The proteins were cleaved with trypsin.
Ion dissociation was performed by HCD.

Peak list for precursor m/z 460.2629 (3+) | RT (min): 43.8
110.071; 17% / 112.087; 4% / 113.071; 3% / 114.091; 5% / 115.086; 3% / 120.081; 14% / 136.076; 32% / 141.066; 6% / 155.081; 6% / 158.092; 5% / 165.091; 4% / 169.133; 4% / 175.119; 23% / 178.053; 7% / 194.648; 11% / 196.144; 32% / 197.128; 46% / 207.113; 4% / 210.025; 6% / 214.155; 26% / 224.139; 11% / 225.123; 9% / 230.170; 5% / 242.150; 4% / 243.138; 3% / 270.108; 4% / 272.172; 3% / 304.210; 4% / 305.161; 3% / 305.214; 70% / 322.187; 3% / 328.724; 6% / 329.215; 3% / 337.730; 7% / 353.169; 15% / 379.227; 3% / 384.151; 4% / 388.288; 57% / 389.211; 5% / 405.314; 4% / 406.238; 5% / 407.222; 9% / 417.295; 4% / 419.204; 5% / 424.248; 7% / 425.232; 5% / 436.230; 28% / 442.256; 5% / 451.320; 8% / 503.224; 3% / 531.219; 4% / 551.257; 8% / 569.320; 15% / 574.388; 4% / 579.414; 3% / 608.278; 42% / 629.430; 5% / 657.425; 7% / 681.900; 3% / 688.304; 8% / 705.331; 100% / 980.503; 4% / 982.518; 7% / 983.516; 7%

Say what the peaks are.
y1 +R (175.119), y2 +F (322.187), y3 +N (436.230), y4 +D (551.257), y5 +G (608.278), y6 +P (705.331), y6(2+) (353.169), y7(2+) +K[+304.2071] (569.320), b2 +QL (242.150), b3(2+) +K[+304.2071] (337.730), y1-NH3 (158.092), y2-NH3 (305.161), y3-NH3 (419.204), y6-NH3 (688.304), b2-H2O (224.139), b2-NH3 (225.123), b3-NH3 (657.425), b3-H2O(2+) (328.724), b3-NH3(2+) (329.215), a2 (214.155), int PG (155.081), int PGD (270.108), int PGDN (384.151), int PGDNF (531.219), immonium R-NH3 (112.087), immonium F (120.081), cleaved tag (305.214)

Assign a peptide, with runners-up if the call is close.
QLK[+304.2071]PGDNFR
How sure: 0.99
Could also be: none